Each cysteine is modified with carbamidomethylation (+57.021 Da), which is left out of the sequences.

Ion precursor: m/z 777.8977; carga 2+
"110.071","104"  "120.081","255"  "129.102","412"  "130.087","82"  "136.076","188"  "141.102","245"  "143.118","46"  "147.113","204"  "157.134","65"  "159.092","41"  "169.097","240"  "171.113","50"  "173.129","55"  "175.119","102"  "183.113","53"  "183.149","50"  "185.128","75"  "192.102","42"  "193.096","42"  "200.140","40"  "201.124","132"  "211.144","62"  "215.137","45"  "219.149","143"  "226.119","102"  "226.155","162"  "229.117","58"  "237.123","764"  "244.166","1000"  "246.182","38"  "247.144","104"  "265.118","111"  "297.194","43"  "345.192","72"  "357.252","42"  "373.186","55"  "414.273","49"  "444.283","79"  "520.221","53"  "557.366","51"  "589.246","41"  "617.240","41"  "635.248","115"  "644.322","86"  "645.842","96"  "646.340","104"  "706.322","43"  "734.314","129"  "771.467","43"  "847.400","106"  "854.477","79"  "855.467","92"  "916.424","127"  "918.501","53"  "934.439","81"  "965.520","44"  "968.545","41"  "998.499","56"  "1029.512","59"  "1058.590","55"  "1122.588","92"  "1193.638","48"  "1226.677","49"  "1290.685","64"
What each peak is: {"y_1 +K": 147.113, "y_2 +P": 244.166, "y_3 +I": 357.252, "y_4 +S": 444.283, "y_5 +I": 557.366, "y_7 +DV": 771.467, "y_8 +M[Oxidation]": 918.501, "y_10 +GF": 1122.588, "y_11 +A": 1193.638, "y_12 +P": 1290.685, "y_12++": 645.842, "b_2 +TY": 265.118, "y_1-H2O": 129.102, "y_1-NH3": 130.087, "y_2-H2O": 226.155, "y_10-CH4SO": 1058.590, "y_12-CH4SO": 1226.677, "a_2": 237.123, "int PA-CO": 141.102, "int PA": 169.097, "int IS-CO": 173.129, "int IS-H2O": 183.113, "int IP-CO": 183.149, "int IS": 201.124, "int IP": 211.144, "int PAG": 226.119, "int PAGF": 373.186, "int PAGFM[Oxidation]": 520.221, "int PAGFM[Oxidation]D": 635.248, "imm F": 120.081, "imm Y": 136.076, "y_12++ isotope": 646.340}
Rank 1: TYPAGFM[Oxidation]DVISIPK [0.99]
Mods: oxidation on M7 | Theoretical neutral mass: 1553.7800 Da | Precursor mass error: +0.6 ppm | Matched intensity: 70% | Measured neutral mass: 1553.781 Da

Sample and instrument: The enzyme used for digestion was trypsin. Recorded on Q Exactive.